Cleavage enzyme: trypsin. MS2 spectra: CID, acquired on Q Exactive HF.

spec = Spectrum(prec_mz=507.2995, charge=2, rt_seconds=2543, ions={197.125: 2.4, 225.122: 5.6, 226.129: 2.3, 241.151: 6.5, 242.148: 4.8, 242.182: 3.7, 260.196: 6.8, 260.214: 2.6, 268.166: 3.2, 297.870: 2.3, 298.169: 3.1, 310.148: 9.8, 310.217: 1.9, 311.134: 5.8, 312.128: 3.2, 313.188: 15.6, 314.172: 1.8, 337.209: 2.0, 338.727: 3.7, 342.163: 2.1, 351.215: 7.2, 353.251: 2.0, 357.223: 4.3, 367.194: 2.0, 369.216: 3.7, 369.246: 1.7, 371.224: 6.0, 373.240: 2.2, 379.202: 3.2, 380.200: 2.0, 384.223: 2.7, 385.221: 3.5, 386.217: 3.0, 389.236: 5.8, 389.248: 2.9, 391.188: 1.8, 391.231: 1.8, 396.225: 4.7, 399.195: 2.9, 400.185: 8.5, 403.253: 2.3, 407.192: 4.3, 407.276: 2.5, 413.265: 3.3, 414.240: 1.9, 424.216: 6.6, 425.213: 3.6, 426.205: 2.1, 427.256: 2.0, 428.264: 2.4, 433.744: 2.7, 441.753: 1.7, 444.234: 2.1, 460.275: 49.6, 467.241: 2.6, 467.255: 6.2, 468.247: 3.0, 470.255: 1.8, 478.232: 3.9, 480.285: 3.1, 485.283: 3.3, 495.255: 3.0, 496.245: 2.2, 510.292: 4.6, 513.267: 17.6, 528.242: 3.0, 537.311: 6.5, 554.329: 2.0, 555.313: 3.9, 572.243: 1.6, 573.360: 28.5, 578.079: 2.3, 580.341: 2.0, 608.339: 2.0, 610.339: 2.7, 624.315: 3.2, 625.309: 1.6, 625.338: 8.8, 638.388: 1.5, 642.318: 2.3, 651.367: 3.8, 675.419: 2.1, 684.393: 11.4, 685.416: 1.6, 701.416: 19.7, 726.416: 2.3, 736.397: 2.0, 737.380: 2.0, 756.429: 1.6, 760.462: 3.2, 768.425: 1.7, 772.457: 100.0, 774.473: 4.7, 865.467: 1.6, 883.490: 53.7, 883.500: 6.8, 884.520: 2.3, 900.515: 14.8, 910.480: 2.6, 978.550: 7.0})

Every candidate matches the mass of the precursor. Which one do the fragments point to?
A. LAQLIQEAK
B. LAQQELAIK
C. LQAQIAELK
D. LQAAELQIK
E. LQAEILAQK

It's C: LQAQIAELK.

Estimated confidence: 0.99
Labelled peaks: 225.122 b2-NH3; 242.148 b2; 260.196 y2; 313.188 b3; 314.172 int IAE; 351.215 y6²⁺; 371.224 y3-H2O; 384.223 int AQIA; 389.236 y3; 424.216 b4-NH3; 427.256 int IAEL; 441.753 y8-H2O²⁺; 460.275 y4; 537.311 b5-NH3; 554.329 b5; 573.360 y5; 608.339 b6-NH3; 684.393 y6-NH3; 701.416 y6; 736.397 b7-H2O; 737.380 b7-NH3; 772.457 y7; 883.490 y8-NH3; 900.515 y8